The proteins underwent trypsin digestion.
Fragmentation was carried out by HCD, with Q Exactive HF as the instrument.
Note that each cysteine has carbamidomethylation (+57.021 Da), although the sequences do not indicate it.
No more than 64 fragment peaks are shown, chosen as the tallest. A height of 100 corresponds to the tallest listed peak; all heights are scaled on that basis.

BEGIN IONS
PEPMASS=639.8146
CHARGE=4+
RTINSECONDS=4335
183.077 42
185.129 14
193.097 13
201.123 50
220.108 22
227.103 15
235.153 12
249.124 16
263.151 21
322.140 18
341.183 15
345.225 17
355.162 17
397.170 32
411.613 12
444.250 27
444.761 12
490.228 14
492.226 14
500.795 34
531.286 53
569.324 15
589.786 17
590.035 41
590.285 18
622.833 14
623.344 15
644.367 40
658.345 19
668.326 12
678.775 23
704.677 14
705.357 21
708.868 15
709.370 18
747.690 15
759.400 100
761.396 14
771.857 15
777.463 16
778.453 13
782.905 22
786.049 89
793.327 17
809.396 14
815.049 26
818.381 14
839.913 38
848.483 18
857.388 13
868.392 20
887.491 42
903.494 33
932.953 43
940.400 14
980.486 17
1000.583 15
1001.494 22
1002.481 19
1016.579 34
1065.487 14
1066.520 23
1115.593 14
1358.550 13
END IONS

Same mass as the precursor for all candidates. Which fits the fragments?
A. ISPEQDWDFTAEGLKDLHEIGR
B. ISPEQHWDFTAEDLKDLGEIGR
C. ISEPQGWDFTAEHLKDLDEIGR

Pick B, ISPEQHWDFTAEDLKDLGEIGR.

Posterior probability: 0.99
Interpreted peaks:
ion	m/z
y3	345.225
y5	531.286
y6	644.367
y7	759.400
y8	887.491
y8^2+	444.250
y9	1000.583
y9^2+	500.795
y10	1115.593
y11^2+	622.833
y12^2+	658.345
y13^2+	708.868
y15^2+	839.913
y16^2+	932.953
y17^2+	1001.494
y20^3+	786.049
y20^4+	589.786
y21^3+	815.049
b2	201.123
int. PE	227.103
int. FT	249.124
int. PEQ	355.162
int. PEQHWD	793.327
y20^4+ isotope	590.035
y20^4+ 2nd isotope	590.285
y13^2+ isotope	709.370